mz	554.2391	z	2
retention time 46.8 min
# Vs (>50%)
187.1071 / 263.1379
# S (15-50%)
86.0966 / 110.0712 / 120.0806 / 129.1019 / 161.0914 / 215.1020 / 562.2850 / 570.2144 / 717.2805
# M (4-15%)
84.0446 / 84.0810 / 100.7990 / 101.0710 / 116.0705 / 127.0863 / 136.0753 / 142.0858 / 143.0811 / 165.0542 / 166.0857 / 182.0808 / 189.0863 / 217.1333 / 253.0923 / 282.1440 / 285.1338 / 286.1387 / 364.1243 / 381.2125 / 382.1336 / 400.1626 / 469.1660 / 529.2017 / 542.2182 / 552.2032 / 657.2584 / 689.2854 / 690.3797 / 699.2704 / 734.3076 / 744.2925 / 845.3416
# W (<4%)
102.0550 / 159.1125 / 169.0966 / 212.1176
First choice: TSEDHFQPF
Certainty: secure, 99%
Alternative assignments: none
Chemical formula: C50H66N12O17 | Monoisotopic mass: 1106.4669 Da | Precursor mass error: -2.9 ppm | Explained intensity: 52% | Backbone bonds with an ion: 5 of 8 | Protein: Prothrombin (F2, P00735) | Residues: 318-326 | Species: Bos taurus | Residues whose order the peaks leave open: T1-S2, E3-H5
What each peak is: {"84.0446": "imm E-H2O", "101.0710": "imm Q", "102.0550": "imm E", "110.0712": "imm H", "120.0806": "imm F", "161.0914": "a_2", "166.0857": "y_1", "189.0863": "b_2", "263.1379": "y_2", "364.1243": "EDH-H2O internal", "382.1336": "EDH internal", "400.1626": "DHF internal", "469.1660": "SEDH internal", "529.2017": "EDHF internal", "542.2182": "a_5", "552.2032": "b_5-H2O", "570.2144": "b_5", "689.2854": "a_6", "699.2704": "b_6-H2O", "717.2805": "b_6", "845.3416": "b_7"}

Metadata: The biological material was derived from Bos taurus. Sample conditions: strain: TBL20 (BL20 infected with Theileria annulata Hissar); material: extracellular vesicles from culture supernatant; treatment: Theileria annulata infection; time: 12 hours conditioning; medium: RPMI with 20% EV-depleted fetal calf serum; extract: ultracentrifugation EV pellet, tryptic digest. The digest was prepared with trypsin. The instrument used was Q Exactive.